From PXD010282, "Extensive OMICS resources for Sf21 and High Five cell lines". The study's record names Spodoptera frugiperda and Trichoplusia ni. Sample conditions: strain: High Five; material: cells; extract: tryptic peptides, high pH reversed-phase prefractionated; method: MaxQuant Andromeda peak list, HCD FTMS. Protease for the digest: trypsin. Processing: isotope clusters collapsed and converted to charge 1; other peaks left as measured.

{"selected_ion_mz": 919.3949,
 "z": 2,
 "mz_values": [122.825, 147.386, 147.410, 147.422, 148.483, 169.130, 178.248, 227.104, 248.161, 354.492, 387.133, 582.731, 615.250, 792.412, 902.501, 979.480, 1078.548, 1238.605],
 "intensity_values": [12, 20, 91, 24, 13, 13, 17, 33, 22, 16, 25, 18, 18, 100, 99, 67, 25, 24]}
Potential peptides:
  EEDPEC(cam)VEIDM(ox)AGVTK	60%
Neutral mass: 1836.775 Da
Ion assignments:
979.480: y9
1078.548: y10
248.161: y2